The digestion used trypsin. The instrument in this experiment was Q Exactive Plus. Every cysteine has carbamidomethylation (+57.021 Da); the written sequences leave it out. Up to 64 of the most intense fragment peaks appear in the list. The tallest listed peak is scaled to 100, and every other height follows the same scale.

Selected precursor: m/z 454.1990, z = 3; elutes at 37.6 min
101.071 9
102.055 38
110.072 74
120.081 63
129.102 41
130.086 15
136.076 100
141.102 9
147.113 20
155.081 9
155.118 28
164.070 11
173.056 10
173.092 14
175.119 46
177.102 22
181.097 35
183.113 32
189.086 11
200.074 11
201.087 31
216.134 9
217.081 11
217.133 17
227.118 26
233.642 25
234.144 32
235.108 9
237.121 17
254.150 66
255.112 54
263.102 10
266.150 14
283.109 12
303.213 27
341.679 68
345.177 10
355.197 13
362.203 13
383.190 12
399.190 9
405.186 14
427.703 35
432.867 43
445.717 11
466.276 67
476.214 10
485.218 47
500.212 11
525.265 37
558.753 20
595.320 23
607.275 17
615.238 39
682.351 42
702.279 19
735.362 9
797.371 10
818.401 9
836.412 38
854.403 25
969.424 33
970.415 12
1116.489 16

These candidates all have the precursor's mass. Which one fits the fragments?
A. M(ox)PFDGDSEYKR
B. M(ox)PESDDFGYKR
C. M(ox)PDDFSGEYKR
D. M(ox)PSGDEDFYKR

M(ox)PFDGDSEYKR, choice A. Looking at matched b and y ions, we get 16 for A, 7 for B, 8 for C and 7 for D.

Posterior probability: 0.99
Labelled peaks:
175.119  y1
303.213  y2
466.276  y3
233.642  y3^2+
595.320  y4
682.351  y5
341.679  y5^2+
797.371  y6
399.190  y6^2+
854.403  y7
427.703  y7^2+
969.424  y8
485.218  y8^2+
1116.489  y9
558.753  y9^2+
607.275  y10^2+
405.186  y10^3+
476.214  y8-H2O^2+
181.097  b2-CH4SO
500.212  b5-CH4SO
615.238  b6-CH4SO
432.867  precursor-CH4SO^3+
173.056  int(DG)
189.086  int(SE-CO)
217.081  int(SE)
235.108  int(FD-CO)
263.102  int(FD)
102.055  immonium E
120.081  immonium F
136.076  immonium Y